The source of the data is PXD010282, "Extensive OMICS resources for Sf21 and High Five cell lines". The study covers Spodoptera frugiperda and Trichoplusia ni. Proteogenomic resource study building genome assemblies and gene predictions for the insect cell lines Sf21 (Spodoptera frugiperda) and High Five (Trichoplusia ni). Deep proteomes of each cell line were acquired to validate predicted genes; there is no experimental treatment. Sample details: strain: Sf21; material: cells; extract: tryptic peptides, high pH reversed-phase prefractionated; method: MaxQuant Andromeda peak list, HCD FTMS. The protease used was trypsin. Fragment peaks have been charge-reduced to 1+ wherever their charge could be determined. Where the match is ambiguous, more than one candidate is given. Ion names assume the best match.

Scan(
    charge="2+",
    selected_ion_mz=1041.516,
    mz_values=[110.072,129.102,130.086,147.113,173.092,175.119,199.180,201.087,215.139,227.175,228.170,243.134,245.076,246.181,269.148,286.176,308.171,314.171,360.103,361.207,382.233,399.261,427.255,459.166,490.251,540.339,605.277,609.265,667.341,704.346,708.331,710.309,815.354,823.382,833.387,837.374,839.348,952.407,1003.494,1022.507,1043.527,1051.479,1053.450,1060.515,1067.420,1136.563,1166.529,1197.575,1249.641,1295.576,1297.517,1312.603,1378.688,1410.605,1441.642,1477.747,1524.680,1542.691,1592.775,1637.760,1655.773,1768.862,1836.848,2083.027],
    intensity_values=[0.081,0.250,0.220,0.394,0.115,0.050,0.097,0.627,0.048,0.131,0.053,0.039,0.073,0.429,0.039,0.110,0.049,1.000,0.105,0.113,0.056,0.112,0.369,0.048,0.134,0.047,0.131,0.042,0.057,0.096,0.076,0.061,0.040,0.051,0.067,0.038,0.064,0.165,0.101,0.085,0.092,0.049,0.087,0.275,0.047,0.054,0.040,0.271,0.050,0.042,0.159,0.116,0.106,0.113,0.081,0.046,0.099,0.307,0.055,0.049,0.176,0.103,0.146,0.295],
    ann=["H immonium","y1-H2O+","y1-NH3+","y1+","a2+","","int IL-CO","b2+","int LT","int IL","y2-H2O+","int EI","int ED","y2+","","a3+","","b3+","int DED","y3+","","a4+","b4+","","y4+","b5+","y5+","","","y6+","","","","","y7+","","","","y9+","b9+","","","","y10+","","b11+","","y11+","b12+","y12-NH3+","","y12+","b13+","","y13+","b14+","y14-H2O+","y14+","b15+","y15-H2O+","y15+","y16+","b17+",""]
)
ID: AEILLTEDHGGLEVDEDVK (near certain, 99%)
Elemental formula: C89H144N22O35 | Theoretical neutral mass: 2081.0164 Da | Intensity explained: 80% | Backbone bonds with an ion: 17 of 18 | Precursor neutral mass: 2081.017 Da | Stretches of unproven order: A1-E2